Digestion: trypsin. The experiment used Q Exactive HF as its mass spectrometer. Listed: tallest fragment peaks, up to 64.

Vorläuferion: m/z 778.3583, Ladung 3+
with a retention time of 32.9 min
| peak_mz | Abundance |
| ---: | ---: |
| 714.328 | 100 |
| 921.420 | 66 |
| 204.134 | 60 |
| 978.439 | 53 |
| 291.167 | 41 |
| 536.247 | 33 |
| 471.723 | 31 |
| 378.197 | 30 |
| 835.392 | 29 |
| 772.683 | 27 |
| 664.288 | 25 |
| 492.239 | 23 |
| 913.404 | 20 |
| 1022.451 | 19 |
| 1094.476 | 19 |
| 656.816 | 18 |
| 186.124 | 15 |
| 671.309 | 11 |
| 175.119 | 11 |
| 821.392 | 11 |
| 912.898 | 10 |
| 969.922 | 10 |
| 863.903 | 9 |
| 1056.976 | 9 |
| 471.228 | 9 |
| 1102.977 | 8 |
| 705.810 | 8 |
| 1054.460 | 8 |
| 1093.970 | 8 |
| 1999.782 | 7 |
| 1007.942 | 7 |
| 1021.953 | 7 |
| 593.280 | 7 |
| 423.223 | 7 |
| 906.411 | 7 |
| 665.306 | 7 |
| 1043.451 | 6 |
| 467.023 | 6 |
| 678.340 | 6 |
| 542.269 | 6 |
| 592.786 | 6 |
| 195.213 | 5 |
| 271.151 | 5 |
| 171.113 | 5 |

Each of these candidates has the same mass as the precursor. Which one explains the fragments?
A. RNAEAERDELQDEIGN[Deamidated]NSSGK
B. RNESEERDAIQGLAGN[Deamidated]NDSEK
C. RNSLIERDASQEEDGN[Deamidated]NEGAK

Result: A, RNAEAERDELQDEIGN[Deamidated]NSSGK.

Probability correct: 95%
Fragment assignments: int IG (171.113) | y2-H2O (186.124) | y2 (204.134) | b2 (271.151) | y3 (291.167) | y4 (378.197) | b4 (471.228) | b8++ (471.723) | y5 (492.239) | b9++ (536.247) | b5 (542.269) | b10++ (592.786) | b11++ (656.816) | y7 (664.288) | b6 (671.309) | b12-NH3++ (705.810) | b12++ (714.328) | precursor-NH3+++ (772.683) | b14++ (835.392) | b15++ (863.903) | y9 (906.411) | b16-NH3++ (912.898) | b16-NH3++ isotope (913.404) | b16++ (921.420) | b17-NH3++ (969.922) | b17++ (978.439) | b18++ (1021.953) | b9-NH3 (1054.460) | b20++ (1093.970) | b20++ isotope (1094.476)